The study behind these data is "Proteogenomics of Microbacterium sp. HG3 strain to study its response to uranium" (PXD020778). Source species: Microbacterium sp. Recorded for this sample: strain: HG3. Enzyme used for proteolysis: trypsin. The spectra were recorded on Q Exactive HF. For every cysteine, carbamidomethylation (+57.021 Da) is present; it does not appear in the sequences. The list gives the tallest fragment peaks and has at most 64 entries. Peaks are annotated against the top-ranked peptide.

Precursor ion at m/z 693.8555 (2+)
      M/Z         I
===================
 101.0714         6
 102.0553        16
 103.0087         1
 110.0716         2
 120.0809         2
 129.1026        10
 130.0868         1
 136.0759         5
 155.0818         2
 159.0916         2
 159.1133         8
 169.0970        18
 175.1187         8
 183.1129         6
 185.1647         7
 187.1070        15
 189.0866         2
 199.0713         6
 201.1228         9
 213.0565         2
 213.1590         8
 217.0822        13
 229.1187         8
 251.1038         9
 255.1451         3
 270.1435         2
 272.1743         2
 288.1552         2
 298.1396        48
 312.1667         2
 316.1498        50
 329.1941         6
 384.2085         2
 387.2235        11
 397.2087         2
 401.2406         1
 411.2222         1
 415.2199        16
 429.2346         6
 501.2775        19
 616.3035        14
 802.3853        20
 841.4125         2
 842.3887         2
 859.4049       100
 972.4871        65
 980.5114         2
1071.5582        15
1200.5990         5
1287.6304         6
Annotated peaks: 102.0553 -> immonium E | 155.0818 -> int. GP | 159.0916 -> immonium W | 159.1133 -> a2 | 169.0970 -> b2-H2O | 175.1187 -> y1 | 185.1647 -> int. VI-CO | 187.1070 -> b2 | 189.0866 -> int. SE-CO | 199.0713 -> int. SE-H2O | 201.1228 -> int. EV-CO | 213.1590 -> int. VI | 217.0822 -> int. SE | 229.1187 -> int. EV | 255.1451 -> y2-NH3 | 272.1743 -> y2 | 288.1552 -> a3 | 298.1396 -> b3-H2O | 312.1667 -> y3-NH3 | 316.1498 -> b3 | 329.1941 -> y3 | 387.2235 -> a4 | 397.2087 -> b4-H2O | 415.2199 -> b4 | 429.2346 -> int. SEVI | 501.2775 -> y5 | 616.3035 -> y6 | 802.3853 -> y7 | 859.4049 -> y8 | 972.4871 -> y9 | 1071.5582 -> y10 | 1200.5990 -> y11 | 1287.6304 -> y12
Likeliest peptide: VSEVIGWDATGPR
Match probability: 99%
Mods: none | Elemental formula: C61H95N17O20 | Calculated mass: 1385.6939 Da | Precursor error: +1.8 ppm | Intensity explained: 90% | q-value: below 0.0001 | Measured neutral mass: 1385.696 Da